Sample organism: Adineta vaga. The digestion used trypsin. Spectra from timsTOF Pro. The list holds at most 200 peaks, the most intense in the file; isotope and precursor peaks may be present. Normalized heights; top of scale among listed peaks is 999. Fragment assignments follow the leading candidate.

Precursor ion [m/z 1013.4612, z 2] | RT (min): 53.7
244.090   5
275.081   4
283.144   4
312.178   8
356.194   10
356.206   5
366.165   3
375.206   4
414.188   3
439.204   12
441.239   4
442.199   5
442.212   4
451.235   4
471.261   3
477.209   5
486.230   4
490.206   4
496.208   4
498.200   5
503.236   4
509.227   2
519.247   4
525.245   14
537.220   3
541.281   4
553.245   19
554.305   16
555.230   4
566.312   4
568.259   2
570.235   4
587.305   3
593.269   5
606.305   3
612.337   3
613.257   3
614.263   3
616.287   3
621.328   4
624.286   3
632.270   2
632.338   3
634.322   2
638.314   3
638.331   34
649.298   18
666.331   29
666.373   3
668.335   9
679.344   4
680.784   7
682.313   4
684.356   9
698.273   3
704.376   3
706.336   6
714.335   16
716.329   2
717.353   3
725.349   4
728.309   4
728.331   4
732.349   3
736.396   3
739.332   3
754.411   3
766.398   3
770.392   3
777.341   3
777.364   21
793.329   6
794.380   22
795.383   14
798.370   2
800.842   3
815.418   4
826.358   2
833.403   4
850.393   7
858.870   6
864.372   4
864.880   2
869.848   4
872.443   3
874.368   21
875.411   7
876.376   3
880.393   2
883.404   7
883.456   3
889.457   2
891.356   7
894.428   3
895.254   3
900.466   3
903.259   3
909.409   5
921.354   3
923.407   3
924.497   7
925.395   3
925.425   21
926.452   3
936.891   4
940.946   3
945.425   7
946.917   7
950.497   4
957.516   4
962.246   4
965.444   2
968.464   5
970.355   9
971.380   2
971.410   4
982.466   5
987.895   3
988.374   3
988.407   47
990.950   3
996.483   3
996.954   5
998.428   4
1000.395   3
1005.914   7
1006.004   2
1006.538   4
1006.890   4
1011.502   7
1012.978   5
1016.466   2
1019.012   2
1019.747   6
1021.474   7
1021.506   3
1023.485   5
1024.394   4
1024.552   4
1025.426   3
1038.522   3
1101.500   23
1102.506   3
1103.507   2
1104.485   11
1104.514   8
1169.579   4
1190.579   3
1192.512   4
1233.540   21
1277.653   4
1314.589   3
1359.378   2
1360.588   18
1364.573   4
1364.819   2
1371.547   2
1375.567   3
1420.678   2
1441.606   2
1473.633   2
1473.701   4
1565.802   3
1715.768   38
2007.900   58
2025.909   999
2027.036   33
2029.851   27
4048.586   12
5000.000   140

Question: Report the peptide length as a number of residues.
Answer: It has 15 residues.

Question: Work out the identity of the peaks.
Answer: 312.18 = y2 +HR, 554.31 = y4 +IE, 714.34 = y5 +C[+57.0215], 874.37 = y6 +C[+57.0215], 988.41 = y7 +N, 1101.50 = y8 +L, 1360.59 = y10 +QM, 1473.70 = y11 +L, 1715.77 = y13 +QN, 439.20 = b3 +FYQ, 553.25 = b4 +N, 666.33 = b5 +L, 794.38 = b6 +Q, 925.43 = b7 +M, 1038.52 = b8 +L, 971.38 = y7-NH3, 728.33 = y11-H2O^2, 649.30 = b5-NH3, 777.36 = b6-NH3, 1021.47 = b8-NH3, 283.14 = a2, 525.25 = a4, 638.33 = a5, 2025.91 = p, 795.38 = b6+i, 1102.51 = y8+i, 1103.51 = y8+2i

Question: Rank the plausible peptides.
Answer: FYQNLQMLNC[+57.0215]C[+57.0215]IEHR [0.99]

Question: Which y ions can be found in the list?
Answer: y2, y4, y5, y6, y7, y8, y10, y11 and y13.